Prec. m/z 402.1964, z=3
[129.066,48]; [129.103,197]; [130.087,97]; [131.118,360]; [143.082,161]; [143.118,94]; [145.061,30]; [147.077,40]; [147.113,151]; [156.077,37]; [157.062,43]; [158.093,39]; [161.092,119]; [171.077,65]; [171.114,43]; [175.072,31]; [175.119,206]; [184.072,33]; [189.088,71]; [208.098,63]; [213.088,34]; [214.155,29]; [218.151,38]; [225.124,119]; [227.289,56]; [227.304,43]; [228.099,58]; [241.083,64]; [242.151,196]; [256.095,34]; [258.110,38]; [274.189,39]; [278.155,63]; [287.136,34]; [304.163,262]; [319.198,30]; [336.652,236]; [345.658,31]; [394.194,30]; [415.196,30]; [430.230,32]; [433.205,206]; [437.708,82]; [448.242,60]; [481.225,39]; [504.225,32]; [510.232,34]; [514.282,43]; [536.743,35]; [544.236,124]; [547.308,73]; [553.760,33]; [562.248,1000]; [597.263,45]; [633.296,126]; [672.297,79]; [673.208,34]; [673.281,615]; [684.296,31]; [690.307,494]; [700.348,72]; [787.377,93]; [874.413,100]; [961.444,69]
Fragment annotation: y1 +K at 147.113; y2 +M at 278.155; y4 +HV at 514.282; y6 +GE at 700.348; y7 +S at 787.377; y7++ at 394.194; y8 +S at 874.413; y8++ at 437.708; y9 +S at 961.444; y9++ at 481.225; b2 +AA at 143.082; b7 at 562.248; y1-H2O at 129.103; y1-NH3 at 130.087; b7-H2O at 544.236; b8-H2O at 673.281
Proposed peptides:
1. AATSSSGEHVMK, 90%
Modified residues: none; Bonds covered: 9 of 11; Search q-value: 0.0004; Measured neutral mass: 1203.567 Da

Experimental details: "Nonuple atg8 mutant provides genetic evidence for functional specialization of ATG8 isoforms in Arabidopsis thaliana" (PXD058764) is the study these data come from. Derived from Arabidopsis thaliana. Protease for the digest: trypsin. Peptides were fragmented with HCD and the spectra were recorded on Orbitrap Exploris 480.